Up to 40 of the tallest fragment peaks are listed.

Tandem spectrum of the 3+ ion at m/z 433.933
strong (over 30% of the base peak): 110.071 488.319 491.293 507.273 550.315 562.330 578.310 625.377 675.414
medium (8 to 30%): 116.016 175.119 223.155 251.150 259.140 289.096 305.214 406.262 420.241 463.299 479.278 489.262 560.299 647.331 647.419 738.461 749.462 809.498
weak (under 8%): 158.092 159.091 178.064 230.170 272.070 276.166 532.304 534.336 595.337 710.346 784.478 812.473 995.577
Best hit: (tmtpro)-WALHIVTR - almost certain
Formula: C55[13C]7H99N15[15N]2O13
Share of listed intensity explained: 58%
Cleavages seen: 6 of 7
Neutral mass: 1298.777 Da
Interpreted peaks:
110.071,H immonium
158.092,y1-NH3
159.091,W immonium
175.119,y1
223.155,int LH-CO
251.150,int LH
259.140,y2-NH3
276.166,y2
305.214,cleaved tag
463.299,a1
488.319,y4
491.293,b1
534.336,a2
562.330,b2
625.377,y5
647.419,a3
675.414,b3
738.461,y6
784.478,a4
809.498,y7
812.473,b4

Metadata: Derived from Rattus norvegicus. The sample: material: hippocampus; time: aged (70 weeks old at start); tmt mix: ethanol gavage and water gavage rats; fraction: 21. Cleavage enzyme: trypsin. The measurements were made on Q Exactive HF.